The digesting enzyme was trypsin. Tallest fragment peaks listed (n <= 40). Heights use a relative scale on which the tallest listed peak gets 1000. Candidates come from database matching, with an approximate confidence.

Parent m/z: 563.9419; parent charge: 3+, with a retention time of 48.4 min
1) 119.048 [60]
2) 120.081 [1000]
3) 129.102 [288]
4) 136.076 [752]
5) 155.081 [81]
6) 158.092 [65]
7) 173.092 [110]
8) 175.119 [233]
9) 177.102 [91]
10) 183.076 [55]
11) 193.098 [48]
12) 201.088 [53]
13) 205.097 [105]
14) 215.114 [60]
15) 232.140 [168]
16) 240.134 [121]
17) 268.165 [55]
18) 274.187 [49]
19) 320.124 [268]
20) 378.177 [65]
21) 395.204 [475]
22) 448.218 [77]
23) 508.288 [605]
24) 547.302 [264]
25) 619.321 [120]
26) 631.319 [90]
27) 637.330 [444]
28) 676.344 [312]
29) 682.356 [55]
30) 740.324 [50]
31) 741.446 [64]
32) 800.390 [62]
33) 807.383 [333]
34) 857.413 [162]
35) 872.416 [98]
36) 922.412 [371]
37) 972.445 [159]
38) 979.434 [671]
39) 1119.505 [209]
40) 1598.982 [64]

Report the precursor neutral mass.
1688.804 Da, obtained as 3 × (m/z − 1.00728).

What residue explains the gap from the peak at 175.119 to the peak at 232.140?
Measured gap 57.021 versus residue mass 57.021: a match to glycine (G).

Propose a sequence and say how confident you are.
EAIEKFDGYELYGR (prob. 99%)

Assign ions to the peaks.
175.119 is y1, 232.140 is y2, 395.204 is y3, 508.288 is y4, 637.330 is y5, 800.390 is y6, 857.413 is y7, 972.445 is y8, 1119.505 is y9, 201.088 is b2, 158.092 is y1-NH3, 215.114 is y2-NH3, 378.177 is y3-NH3, 619.321 is y5-H2O, 183.076 is b2-H2O, 872.416 is b8-H2O, 173.092 is a2, 320.124 is internal FDG, 448.218 is internal KFDG, 120.081 is imm. F, 136.076 is imm. Y